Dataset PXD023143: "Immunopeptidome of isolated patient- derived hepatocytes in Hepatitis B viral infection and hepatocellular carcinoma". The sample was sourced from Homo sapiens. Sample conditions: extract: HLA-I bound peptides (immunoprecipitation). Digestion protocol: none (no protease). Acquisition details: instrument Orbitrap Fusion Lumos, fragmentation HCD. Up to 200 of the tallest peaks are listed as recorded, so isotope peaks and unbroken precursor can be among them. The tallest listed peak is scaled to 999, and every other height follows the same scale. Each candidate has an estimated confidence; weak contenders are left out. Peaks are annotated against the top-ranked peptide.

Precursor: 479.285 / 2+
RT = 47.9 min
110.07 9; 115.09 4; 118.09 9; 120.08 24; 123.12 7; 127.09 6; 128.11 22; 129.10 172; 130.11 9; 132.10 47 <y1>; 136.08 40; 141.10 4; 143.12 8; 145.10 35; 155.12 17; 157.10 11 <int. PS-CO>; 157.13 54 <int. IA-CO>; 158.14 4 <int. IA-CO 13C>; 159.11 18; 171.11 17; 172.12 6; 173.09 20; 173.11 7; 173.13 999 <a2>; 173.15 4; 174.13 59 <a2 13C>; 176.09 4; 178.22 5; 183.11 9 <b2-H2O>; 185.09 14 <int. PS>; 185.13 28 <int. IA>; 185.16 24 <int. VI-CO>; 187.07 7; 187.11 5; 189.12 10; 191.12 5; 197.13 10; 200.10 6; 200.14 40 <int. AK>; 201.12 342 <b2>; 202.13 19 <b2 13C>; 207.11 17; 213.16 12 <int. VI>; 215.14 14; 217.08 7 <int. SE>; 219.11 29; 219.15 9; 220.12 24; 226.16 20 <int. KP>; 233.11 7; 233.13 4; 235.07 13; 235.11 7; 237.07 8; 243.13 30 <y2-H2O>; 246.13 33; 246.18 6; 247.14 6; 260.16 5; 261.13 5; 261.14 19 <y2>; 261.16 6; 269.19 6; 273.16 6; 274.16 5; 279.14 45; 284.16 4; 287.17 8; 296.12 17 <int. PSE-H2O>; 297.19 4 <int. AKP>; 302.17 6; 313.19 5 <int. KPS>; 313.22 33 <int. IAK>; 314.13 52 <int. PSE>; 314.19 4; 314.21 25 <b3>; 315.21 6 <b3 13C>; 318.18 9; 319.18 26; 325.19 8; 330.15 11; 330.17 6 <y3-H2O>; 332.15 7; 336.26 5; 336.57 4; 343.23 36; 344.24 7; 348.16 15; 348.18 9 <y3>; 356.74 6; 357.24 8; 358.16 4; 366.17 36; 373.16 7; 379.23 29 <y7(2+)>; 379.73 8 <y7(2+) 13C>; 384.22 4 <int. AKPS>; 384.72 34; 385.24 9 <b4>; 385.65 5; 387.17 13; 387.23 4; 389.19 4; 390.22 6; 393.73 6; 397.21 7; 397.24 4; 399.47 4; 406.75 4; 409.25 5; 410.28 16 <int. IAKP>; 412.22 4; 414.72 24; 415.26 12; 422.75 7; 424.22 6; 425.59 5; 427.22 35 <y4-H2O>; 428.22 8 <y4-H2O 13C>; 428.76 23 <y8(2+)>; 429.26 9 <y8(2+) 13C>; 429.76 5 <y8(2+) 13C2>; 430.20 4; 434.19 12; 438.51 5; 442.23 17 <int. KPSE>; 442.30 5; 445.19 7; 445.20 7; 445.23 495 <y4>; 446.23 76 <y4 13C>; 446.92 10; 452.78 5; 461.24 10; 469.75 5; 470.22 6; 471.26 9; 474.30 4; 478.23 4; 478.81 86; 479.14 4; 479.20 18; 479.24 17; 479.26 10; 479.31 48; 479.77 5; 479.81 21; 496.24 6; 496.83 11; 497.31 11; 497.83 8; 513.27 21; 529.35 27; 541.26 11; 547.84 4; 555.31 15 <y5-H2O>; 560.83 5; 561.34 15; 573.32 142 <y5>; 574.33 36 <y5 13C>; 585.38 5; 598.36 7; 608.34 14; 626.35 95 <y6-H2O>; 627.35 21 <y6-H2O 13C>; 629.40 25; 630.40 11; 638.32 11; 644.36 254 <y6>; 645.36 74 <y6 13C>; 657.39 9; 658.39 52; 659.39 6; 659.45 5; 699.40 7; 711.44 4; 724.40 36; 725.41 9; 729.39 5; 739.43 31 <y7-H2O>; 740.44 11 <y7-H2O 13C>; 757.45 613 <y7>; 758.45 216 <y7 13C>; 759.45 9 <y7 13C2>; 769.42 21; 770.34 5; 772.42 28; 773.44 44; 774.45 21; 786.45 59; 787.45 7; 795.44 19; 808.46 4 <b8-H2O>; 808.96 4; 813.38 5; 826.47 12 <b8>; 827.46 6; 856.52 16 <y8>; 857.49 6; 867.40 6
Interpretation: TVIAKPSEL [almost certain, 99%]
Formula: C43H76N10O14
Calculated mass: 956.5542 Da
Taxon: Homo sapiens
Observed mass: 956.555 Da
Stretches of unproven order: none